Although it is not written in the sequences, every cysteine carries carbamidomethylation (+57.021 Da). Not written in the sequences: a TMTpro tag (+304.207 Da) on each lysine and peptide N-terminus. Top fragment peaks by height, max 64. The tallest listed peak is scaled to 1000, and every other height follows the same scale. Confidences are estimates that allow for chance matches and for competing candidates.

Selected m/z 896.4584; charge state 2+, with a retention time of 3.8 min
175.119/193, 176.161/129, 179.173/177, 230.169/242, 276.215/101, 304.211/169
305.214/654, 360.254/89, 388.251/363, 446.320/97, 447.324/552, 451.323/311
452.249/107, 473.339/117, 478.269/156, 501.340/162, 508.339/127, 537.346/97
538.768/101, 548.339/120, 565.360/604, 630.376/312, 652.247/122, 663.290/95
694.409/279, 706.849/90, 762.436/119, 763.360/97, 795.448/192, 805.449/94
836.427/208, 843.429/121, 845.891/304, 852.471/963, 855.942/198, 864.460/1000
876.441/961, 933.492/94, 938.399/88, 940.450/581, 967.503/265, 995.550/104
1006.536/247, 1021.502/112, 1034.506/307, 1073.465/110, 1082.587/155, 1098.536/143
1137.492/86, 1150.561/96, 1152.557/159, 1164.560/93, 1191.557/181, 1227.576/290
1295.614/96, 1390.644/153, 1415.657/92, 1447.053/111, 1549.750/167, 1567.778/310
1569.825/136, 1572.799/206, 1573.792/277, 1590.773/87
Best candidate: M(ox)IEMDGTENK
Match probability: 0.99
Mods: oxidation on M1 | Intensity explained: 47% | Protein: Alpha-enolase (ENO1, P06733) | Stretches of unproven order: I2-E3
Assignments: 305.214 = cleaved tag; 451.323 = y1; 452.249 = b1; 537.346 = a2; 548.339 = y2-17; 565.360 = y2; 630.376 = b3-64; 694.409 = y3; 795.448 = y4; 852.471 = y5; 864.460 = parent-64^2; 876.441 = b5-64; 940.450 = b5; 967.503 = y6; 1098.536 = y7; 1227.576 = b8

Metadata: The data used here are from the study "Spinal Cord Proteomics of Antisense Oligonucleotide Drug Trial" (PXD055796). Sample origin: Homo sapiens. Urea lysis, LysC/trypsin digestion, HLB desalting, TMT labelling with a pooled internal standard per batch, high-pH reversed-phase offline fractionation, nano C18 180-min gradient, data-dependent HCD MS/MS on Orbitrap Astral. The peptides result from digestion with trypsin. Spectra were recorded on Orbitrap Astral using HCD fragmentation.